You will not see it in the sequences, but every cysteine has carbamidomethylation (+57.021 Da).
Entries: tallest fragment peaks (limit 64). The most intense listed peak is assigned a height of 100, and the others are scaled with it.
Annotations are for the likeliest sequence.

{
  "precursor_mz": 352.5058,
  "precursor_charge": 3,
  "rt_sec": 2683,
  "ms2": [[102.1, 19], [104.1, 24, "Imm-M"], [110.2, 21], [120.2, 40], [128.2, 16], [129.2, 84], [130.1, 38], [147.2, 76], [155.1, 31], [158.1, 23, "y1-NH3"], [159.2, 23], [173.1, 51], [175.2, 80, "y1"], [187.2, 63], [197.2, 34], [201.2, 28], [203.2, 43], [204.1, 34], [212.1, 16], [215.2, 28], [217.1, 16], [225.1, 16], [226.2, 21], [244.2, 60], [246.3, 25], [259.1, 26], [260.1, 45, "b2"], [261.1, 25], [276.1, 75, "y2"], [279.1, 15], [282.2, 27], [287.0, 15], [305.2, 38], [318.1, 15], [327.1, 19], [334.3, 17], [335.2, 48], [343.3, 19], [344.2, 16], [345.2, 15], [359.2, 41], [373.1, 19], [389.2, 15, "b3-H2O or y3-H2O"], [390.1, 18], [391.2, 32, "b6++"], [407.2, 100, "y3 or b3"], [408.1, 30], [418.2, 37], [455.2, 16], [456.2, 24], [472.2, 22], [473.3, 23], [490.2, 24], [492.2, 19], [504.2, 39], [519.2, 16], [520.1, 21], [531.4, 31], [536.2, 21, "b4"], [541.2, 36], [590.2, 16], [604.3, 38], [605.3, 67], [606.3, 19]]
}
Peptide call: KMM[+15.9949]EIMTR
ID confidence: weak, 55%
Alternatives: KM[+15.9949]MEIMTR (weak, 40%)
The peaks do not settle the modification site.
Observed mass: 1054.496 Da

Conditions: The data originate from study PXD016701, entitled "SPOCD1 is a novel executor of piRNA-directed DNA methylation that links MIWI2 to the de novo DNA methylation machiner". Source organism: Mus musculus. Experimental condition: material: foetal testis; time: embryonic day 16.5; genotype: Spocd1 HA-tagged (Spocd1HA/+); treatment: benzonase; extract: anti-HA immunoprecipitation. For digestion, trypsin was used. The peptide ions were fragmented by HCD; the mass spectrometer was Orbitrap Fusion Lumos. Fragment tolerance: 0.5 m/z.